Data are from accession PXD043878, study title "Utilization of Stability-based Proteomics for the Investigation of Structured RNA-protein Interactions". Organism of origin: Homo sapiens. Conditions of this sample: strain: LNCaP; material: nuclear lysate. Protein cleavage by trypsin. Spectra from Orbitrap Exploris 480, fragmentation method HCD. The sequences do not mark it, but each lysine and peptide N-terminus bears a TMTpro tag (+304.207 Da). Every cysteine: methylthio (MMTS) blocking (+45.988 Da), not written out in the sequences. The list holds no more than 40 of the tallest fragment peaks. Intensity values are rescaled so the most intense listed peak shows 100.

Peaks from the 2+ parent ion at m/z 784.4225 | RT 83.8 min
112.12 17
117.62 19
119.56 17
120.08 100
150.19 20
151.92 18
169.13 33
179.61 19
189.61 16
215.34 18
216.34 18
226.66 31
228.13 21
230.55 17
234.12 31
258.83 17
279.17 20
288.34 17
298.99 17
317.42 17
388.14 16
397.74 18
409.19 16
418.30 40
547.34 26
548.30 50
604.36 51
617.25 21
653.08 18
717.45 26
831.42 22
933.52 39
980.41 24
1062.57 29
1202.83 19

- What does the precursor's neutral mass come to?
  1566.830 Da, which is the difference m/z − 1.00728 multiplied by 2.

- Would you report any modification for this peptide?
  No, there is none to report.

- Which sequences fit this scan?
  LEGLTDEINFL
Reliability: 99%

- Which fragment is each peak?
  120.08 -> imm F, 279.17 -> y2, 418.30 -> b1, 547.34 -> b2, 604.36 -> b3, 717.45 -> b4, 933.52 -> b6, 1062.57 -> b7